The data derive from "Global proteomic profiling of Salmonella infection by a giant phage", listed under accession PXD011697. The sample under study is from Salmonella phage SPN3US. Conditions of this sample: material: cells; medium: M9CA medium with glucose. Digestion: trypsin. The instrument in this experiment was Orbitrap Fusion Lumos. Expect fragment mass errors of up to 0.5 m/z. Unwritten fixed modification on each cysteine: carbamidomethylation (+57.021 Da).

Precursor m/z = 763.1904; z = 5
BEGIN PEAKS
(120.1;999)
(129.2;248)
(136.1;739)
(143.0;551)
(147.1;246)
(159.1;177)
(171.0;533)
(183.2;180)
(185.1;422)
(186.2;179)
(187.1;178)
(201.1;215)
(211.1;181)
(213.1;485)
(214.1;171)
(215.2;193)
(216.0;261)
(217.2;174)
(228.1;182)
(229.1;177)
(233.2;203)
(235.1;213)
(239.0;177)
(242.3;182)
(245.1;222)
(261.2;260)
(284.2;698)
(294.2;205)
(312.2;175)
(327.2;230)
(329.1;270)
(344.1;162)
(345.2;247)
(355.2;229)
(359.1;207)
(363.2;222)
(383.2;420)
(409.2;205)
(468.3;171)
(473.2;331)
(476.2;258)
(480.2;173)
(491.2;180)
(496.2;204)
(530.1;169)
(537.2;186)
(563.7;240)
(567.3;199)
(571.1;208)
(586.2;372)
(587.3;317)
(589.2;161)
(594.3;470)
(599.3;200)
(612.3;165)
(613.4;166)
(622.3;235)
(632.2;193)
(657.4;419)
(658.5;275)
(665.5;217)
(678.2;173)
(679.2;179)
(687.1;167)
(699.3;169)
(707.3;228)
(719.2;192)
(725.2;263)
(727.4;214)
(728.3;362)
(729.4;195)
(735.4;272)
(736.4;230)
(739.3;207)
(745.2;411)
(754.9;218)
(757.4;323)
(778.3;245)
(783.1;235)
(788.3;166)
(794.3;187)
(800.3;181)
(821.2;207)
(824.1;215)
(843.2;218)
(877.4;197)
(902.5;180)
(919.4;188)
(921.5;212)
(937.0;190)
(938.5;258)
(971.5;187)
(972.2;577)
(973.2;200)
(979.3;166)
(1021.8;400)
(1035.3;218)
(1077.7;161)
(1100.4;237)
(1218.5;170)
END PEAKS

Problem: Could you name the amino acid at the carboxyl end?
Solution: Lysine (K).

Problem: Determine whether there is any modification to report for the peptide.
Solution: The answer is no.

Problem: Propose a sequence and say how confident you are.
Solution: AVIVLDENDNVIFSQLVDEITHEPDYDAALNVLK
Estimated confidence: 99%

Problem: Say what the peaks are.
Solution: 147.1 y1 | 359.1 y3 | 473.2 y4 | 586.2 y5 | 657.4 y6 | 728.3 y7 | 1218.5 y11 | 972.2 y17(2+) | 1021.8 y18(2+) | 171.0 b2 | 284.2 b3 | 383.2 b4 | 496.2 b5 | 143.0 a2 | 355.2 a4 | 468.3 a5 | 120.1 imm F | 136.1 imm Y | 729.4 y7 iso1

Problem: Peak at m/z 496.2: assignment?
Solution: For m/z 496.2, the assignment is b5: the first 5 residues (AVIVL), charge 1+.

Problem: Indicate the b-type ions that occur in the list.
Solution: b2, b3, b4 and b5.

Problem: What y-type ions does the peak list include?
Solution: y1, y3, y4, y5, y6, y7, y11, y17 and y18.

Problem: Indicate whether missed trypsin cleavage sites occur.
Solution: There are none.